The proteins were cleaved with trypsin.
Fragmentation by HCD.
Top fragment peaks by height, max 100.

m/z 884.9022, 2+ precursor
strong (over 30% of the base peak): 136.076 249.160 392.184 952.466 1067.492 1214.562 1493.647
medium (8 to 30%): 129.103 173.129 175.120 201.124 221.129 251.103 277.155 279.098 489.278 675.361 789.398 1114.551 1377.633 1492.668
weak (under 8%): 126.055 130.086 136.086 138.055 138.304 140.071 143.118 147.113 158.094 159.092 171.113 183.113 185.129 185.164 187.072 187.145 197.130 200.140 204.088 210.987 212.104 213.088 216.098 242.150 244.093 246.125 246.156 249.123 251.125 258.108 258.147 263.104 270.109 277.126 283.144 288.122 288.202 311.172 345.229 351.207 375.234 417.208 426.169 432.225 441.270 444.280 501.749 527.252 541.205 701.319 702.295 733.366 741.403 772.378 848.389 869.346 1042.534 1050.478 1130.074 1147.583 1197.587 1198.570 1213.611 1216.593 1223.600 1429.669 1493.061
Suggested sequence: YLDYFDYNWNSLR
Conf.: 0.99
Precursor mass error: +0.3 ppm
Matched intensity: 61%
Bonds covered: 11 of 12
Precursor neutral mass: 1767.790 Da
Residues whose order the peaks leave open: Y1-L2
Assigned peaks: 136.076 is imm. Y, 158.094 is y1-NH3, 159.092 is imm. W, 173.129 is internal SL-CO, 175.120 is y1, 183.113 is internal SL-H2O, 201.124 is internal SL, 249.160 is a2, 251.103 is internal DY-CO, 263.104 is internal FD, 277.155 is b2, 279.098 is internal DY, 288.202 is y2, 375.234 is y3, 392.184 is b3, 426.169 is internal DYF, 489.278 is y4, 675.361 is y5, 772.378 is y6-NH3, 789.398 is y6, 952.466 is y7, 1050.478 is y8-NH3, 1067.492 is y8, 1214.562 is y9, 1377.633 is y10, 1492.668 is y11